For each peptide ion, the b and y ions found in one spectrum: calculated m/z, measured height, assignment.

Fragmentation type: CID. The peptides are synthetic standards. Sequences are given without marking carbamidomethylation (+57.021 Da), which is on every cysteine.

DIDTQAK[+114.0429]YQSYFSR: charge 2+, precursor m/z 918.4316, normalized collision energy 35
262.15 20 y2
344.15 30 b3
409.22 240 y3
443.72 10 b7++
445.19 100 b4
525.25 10 b8++
572.28 250 y4
573.25 110 b5
596.79 20 y8++
632.79 60 b10++
644.29 200 b6
659.31 589 y5
696.34 30 y10++
746.86 340 y11++
787.37 509 y6
787.86 120 b12++
804.38 450 y12++
860.92 539 y13++
886.43 290 b7
950.44 999 y7
1049.49 160 b8
1177.55 180 b9
1192.57 500 y8
1263.61 519 y9
1264.58 290 b10
1391.67 110 y10
1427.64 120 b11
1492.72 20 y11
1574.71 70 b12
1607.74 10 y12
1661.74 30 b13

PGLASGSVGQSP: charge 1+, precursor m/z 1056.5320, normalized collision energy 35
339.20 30 b4
426.23 40 b5
483.26 30 b6
570.29 60 b7
574.28 10 y6
631.30 30 y7
669.36 140 b8
718.34 40 y8
726.38 50 b9
789.37 30 y9
854.44 450 b10
902.46 20 y10
941.47 999 b11
959.48 40 y11

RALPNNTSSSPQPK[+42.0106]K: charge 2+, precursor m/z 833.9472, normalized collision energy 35
317.22 40 y2
341.23 50 b3
414.27 509 y3
552.33 20 b5
639.38 160 y5
666.37 40 b6
675.84 10 b13++
726.41 50 y6
760.89 60 b14++
767.42 50 b7
813.45 40 y7
854.45 40 b8
900.48 40 y8
941.48 80 b9
1001.53 50 y9
1028.51 350 b10
1115.57 20 y10
1125.56 10 b11
1253.62 999 b12
1326.66 80 y12
1350.68 10 b13
1510.79 10 y14
1520.78 50 b14

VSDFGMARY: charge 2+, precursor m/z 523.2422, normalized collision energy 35
182.08 180 y1
187.11 140 b2
302.13 220 b3
338.18 150 y2
372.68 20 y6++
409.22 390 y3
430.19 40 y7++
432.71 549 b8++
449.20 230 b4
473.71 40 y8++
506.22 140 b5
540.26 240 y4
597.28 999 y5
637.27 150 b6
708.30 60 b7
744.35 400 y6
859.38 639 y7
864.40 350 b8
946.41 200 y8

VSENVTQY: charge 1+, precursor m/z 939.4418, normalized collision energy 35
411.19 50 y3
430.19 80 b4
529.26 200 b5
624.30 70 y5
630.31 140 b6
753.34 20 y6
758.37 999 b7

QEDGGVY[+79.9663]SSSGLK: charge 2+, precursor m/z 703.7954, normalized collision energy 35
258.11 20 b2
317.22 40 y3
373.14 20 b3
404.25 70 y4
411.18 10 y7++
430.16 20 b4
460.71 40 y8++
487.18 10 b5
489.22 40 y9++
491.28 80 y5
517.73 120 y10++
575.24 170 y11++
578.31 330 y6
586.25 40 b6
639.77 30 y12++
821.34 999 y7
829.28 10 b7
920.41 150 y8
977.43 110 y9
1034.46 110 y10
1149.48 110 y11
1260.48 30 b12
1278.52 80 y12

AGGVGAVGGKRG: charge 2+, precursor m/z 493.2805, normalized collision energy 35
186.09 50 b3
232.14 60 y2
285.16 230 b4
287.18 20 y6++
322.70 60 y7++
342.18 90 b5
351.21 360 y8++
360.24 50 y3
377.71 70 b10++
400.74 400 y9++
413.21 180 b6
417.26 150 y4
429.25 639 y10++
455.76 470 b11++
457.76 320 y11++
474.28 779 y5
512.28 80 b7
569.30 50 b8
573.35 420 y6
626.33 30 b9
644.38 260 y7
701.41 999 y8
754.42 60 b10
800.47 50 y9
857.50 60 y10

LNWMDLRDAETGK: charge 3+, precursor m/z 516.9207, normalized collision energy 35
228.13 120 b2
305.18 10 y3
388.70 20 y7++
414.21 40 b3
434.22 10 y4
445.24 589 y8++
502.75 180 y9++
505.26 140 y5
568.27 220 y10++
620.29 20 y6
660.28 150 b5
661.31 999 y11++
701.82 10 b12++
718.34 300 y12++

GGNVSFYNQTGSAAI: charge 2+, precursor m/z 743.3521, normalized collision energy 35
229.09 50 b3
274.18 10 y3
328.16 60 b4
361.21 10 y4
415.19 60 b5
418.23 10 y5
519.28 60 y6
562.26 110 b6
647.34 50 y7
725.33 999 b7
761.38 280 y8
839.37 30 b8
924.44 250 y9
967.43 60 b9
1068.47 40 b10
1071.51 120 y10
1158.54 180 y11
1212.53 30 b12
1257.61 70 y12
1283.57 80 b13
1354.60 20 b14

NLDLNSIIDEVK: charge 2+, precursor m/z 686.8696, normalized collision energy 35
228.13 30 b2
343.16 30 b3
456.25 60 b4
570.29 100 b5
573.31 999 y10++
629.85 20 y11++
803.45 280 y7
917.49 310 y8
1127.56 80 b10
1145.60 140 y10
1226.63 70 b11